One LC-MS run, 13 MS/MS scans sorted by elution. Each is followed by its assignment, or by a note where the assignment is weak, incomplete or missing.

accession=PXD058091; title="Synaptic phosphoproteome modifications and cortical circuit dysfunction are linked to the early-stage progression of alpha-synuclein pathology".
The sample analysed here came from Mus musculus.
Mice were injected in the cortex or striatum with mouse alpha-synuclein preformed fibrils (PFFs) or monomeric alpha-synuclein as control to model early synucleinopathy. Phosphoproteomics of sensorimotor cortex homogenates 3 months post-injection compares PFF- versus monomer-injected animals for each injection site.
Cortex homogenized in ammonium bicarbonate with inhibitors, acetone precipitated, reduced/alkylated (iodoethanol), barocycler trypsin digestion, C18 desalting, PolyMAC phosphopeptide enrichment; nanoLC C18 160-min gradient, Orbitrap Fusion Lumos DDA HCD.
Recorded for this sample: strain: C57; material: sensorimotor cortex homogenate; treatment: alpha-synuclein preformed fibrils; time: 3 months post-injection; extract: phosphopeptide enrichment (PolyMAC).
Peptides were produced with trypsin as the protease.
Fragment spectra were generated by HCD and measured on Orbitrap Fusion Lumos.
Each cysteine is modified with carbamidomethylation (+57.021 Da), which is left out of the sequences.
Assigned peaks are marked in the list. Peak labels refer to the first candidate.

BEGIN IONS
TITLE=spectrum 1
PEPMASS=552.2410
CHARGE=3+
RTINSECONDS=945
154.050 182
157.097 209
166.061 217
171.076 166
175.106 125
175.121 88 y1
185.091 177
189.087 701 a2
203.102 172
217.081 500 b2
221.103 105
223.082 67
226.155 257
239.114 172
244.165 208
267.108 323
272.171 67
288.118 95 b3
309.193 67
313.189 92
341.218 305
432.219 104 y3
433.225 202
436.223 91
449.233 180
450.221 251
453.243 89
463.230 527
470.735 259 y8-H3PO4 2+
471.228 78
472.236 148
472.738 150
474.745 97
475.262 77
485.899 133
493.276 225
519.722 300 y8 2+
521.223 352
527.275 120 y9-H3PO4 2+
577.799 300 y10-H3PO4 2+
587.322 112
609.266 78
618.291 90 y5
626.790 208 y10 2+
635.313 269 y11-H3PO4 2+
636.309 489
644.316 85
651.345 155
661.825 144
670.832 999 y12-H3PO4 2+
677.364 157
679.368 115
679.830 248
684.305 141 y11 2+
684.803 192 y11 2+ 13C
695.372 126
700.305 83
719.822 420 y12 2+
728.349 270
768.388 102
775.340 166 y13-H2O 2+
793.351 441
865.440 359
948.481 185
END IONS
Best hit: SEADTLPRS(+79.97)GEQER
Confidence in the match: 0.99
Other contenders: none
Formula: C62H104N21O30P | Calculated monoisotopic mass: 1653.6996 Da | Protein: Hepatic and glial cell adhesion molecule (Hepacam, Q640R3) | Species: Mus musculus

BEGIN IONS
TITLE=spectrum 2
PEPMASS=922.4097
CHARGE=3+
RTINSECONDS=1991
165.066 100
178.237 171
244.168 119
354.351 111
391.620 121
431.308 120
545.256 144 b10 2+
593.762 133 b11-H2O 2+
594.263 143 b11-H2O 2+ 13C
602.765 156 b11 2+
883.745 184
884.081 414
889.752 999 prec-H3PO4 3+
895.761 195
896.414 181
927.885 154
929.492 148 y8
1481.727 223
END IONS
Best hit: RTGESARSEDDAAS(+79.97)GEHDIQIEGVR
Confidence in the match: 0.40
Other contenders: RTGESARS(+79.97)EDDAASGEHDIQIEGVR (confidence 0.10); RTGES(+79.97)ARSEDDAASGEHDIQIEGVR (confidence 0.10)
The fragments leave the site open.

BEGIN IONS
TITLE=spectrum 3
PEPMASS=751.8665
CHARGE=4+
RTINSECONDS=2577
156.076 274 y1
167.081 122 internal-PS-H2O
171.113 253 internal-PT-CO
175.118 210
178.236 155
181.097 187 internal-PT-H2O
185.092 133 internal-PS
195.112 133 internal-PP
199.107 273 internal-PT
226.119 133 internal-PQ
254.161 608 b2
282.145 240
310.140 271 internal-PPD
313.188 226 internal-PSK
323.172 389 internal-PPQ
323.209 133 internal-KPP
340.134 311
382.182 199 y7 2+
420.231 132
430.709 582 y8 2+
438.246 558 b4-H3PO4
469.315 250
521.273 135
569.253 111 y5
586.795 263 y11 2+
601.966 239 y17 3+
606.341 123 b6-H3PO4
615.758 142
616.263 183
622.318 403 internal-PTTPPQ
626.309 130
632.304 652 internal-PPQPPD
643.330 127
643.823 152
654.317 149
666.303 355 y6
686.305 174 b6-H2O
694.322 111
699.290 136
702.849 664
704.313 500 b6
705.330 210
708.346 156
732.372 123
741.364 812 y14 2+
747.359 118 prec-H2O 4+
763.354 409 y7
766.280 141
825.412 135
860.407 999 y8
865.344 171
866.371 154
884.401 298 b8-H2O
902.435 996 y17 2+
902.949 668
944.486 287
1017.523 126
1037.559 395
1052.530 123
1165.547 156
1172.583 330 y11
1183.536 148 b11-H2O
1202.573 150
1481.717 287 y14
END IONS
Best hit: RPTT(+79.97)PAPTPTTPPQPPDPSKPPPGPMQH
Confidence in the match: 0.65
Other contenders: RPT(+79.97)TPAPTPTTPPQPPDPSKPPPGPMQH (confidence 0.25)
The fragments leave the site open.
Protein: E3 ubiquitin-protein ligase PPP1R11 (Ppp1r11, A5A4Y9) | Species: Mus musculus

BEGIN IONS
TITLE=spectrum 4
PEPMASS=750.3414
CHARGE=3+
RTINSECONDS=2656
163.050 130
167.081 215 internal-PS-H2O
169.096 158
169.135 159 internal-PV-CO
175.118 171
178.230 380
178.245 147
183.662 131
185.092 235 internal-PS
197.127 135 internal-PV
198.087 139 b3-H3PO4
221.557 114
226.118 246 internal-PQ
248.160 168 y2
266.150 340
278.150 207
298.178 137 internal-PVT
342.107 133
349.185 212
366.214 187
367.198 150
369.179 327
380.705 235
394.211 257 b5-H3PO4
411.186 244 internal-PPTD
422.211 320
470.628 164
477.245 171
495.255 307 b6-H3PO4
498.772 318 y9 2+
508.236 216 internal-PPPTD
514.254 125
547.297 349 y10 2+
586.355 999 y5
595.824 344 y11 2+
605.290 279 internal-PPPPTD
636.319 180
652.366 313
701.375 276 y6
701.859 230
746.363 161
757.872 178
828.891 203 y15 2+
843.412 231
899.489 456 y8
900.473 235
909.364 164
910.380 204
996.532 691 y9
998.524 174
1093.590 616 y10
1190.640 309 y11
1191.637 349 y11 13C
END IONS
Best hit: GAS(+79.97)PVTPSTT(+79.97)PPPPTDPQLTK
Confidence in the match: 0.40
Other contenders: GAS(+79.97)PVTPS(+79.97)TTPPPPTDPQLTK (confidence 0.25); GAS(+79.97)PVTPST(+79.97)TPPPPTDPQLTK (confidence 0.20)
The fragments leave the site open.
Protein: Centrosomal protein of 170 kDa protein B (Cep170b, Q80U49) | Species: Mus musculus

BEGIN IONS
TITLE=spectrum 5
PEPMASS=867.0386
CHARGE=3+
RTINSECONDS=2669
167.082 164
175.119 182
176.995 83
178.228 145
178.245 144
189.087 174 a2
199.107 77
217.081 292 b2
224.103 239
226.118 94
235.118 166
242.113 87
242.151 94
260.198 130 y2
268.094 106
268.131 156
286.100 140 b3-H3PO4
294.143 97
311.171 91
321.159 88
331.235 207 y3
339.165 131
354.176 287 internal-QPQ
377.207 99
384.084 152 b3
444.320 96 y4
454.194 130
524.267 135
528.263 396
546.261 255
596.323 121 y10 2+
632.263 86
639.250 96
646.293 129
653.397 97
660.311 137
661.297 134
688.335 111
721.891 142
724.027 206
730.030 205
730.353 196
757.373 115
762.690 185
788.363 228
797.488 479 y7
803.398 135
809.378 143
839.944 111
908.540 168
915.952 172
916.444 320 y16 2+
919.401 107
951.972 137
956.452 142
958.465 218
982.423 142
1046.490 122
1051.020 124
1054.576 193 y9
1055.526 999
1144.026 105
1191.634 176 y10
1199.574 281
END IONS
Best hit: SES(+79.97)PTADSDAS(+79.97)SLHEQPQQIAIK
Confidence in the match: 0.30
Other contenders: SES(+79.97)PTADS(+79.97)DASSLHEQPQQIAIK (confidence 0.25); SES(+79.97)PTADSDASS(+79.97)LHEQPQQIAIK (confidence 0.20); SES(+79.97)PT(+79.97)ADSDASSLHEQPQQIAIK (confidence 0.05)
The fragments leave the site open.

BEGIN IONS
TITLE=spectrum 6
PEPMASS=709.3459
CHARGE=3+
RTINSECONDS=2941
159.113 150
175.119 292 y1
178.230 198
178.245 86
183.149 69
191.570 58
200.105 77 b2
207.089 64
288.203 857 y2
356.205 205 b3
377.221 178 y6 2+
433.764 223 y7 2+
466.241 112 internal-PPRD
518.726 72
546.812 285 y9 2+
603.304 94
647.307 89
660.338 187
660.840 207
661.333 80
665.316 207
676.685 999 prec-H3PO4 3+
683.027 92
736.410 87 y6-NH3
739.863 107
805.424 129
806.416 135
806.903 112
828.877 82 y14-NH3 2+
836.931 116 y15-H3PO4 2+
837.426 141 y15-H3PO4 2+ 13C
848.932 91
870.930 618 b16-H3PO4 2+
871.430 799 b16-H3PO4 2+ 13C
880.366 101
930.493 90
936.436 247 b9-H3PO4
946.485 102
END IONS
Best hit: AQRPPEGMS(+79.97)PELPPRDLR
Confidence in the match: 0.90
Other contenders: none
Formula: C87H145N28O30PS | Calculated monoisotopic mass: 2125.0140 Da | Protein: Serine/threonine-protein kinase LMTK3 (Lmtk3, Q5XJV6) | Species: Mus musculus

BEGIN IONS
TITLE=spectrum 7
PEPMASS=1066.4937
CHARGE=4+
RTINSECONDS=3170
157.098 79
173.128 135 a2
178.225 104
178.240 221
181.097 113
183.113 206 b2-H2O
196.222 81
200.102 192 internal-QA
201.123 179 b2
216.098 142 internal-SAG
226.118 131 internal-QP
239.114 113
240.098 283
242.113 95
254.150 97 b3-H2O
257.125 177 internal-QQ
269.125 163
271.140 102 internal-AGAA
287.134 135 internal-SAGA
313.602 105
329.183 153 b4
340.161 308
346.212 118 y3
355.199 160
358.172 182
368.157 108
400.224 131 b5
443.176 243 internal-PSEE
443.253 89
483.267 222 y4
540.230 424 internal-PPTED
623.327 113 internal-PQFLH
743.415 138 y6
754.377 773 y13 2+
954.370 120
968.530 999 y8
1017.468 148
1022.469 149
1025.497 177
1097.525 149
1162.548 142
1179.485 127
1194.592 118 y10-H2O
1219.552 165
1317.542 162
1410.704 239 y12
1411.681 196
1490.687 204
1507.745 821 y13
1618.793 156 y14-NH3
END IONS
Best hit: LSAGAAPSEES(+79.97)PERPVEPTEEQQQQPPTEDPQFLHQAK
Confidence in the match: 0.40
Other contenders: LSAGAAPS(+79.97)EESPERPVEPTEEQQQQPPTEDPQFLHQAK (confidence 0.15)
The fragments leave the site open.

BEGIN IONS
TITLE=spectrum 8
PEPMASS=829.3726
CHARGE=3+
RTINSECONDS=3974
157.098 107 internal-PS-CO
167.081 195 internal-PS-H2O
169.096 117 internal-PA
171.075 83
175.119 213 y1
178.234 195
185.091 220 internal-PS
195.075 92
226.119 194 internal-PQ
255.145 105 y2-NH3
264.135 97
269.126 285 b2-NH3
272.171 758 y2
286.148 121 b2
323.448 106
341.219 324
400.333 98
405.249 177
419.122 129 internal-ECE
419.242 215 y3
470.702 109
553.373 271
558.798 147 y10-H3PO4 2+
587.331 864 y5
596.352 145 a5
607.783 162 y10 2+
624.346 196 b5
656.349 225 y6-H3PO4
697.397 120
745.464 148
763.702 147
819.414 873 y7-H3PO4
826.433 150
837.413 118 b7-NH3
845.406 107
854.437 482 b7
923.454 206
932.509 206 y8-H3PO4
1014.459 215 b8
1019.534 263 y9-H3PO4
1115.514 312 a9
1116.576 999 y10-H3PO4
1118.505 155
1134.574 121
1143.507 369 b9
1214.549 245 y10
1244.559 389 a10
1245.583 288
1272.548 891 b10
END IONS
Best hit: ERPQLTECEEPSIYS(+79.97)PAFPR
Confidence in the match: 0.99
Other contenders: none
Formula: C105H161N28O38PS | Calculated monoisotopic mass: 2485.0985 Da | Protein: Membrane-associated phosphatidylinositol transfer protein 1 (Pitpnm1, O35954) | Species: Mus musculus

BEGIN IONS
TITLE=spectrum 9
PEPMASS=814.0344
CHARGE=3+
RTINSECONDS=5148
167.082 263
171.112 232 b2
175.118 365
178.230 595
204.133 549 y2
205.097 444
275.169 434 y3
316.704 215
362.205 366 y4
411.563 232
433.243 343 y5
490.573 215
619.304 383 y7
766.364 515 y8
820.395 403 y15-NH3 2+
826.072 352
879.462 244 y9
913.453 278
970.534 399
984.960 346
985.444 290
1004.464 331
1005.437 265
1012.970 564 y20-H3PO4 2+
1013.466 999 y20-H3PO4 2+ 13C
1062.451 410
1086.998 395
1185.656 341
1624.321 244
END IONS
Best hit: GLFGGS(+79.97)GQTFDREELFGEASAGK
Confidence in the match: 0.60
Other contenders: GLFGGSGQT(+79.97)FDREELFGEASAGK (confidence 0.25)
The fragments leave the site open.
Protein: Syntaxin-binding protein 5-like (Stxbp5l, Q5DQR4) | Species: Mus musculus

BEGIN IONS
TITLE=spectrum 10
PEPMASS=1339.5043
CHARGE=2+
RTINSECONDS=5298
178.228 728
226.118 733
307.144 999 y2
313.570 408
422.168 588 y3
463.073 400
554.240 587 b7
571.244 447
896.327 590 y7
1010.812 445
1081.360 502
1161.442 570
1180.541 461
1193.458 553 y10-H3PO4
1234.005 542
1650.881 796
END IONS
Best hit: GGPGPGMMCGAVSDLLS(+79.97)DTEEDDKC
Confidence in the match: 0.60
Other contenders: none

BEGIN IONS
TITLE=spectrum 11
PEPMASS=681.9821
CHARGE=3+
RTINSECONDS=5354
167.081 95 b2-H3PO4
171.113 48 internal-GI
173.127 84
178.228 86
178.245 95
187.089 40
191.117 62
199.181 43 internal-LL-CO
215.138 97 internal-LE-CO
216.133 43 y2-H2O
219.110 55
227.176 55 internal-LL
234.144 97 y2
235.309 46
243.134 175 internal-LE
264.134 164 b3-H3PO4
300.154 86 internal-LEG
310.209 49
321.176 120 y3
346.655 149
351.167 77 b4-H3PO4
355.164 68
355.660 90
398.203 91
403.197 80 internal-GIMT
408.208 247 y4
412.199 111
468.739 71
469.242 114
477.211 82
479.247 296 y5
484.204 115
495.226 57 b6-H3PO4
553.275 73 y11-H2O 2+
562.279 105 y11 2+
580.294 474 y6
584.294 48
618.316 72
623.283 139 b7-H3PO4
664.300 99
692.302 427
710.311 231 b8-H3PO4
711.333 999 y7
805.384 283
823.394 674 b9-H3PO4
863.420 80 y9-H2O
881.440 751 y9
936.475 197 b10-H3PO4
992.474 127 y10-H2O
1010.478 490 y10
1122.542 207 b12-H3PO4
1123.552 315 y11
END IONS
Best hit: S(+79.97)PPSGSQSLLEGIMTASSSK
Confidence in the match: 0.98
Other contenders: none
Formula: C81H139N22O35PS | Calculated monoisotopic mass: 2042.9232 Da | Protein: 182 kDa tankyrase-1-binding protein (Tnks1bp1, P58871) | Species: Mus musculus

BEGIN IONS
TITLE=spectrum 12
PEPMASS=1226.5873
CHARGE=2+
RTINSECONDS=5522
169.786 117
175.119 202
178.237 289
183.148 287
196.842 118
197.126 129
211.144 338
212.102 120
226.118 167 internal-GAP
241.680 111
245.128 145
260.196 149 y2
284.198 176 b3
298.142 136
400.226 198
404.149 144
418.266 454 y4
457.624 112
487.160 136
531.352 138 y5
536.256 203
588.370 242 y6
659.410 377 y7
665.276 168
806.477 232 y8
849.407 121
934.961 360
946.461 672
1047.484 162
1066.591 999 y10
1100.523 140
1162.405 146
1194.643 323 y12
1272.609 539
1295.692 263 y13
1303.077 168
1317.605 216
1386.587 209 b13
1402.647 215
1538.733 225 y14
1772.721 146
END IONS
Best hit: IGIVGGCQEY(+79.97)TGAPYFAGISALK
Confidence in the match: 0.95
Other contenders: none
Formula: C108H167N26O35PS | Calculated monoisotopic mass: 2451.1545 Da | Protein: ATP-dependent (S)-NAD(P)H-hydrate dehydratase (Naxd, Q9CZ42) | Species: Mus musculus

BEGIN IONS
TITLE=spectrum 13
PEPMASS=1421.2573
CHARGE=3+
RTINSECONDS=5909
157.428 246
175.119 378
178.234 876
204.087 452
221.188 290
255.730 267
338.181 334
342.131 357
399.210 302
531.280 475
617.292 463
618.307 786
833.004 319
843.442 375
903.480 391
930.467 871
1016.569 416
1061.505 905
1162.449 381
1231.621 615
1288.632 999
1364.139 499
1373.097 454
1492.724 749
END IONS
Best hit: not identified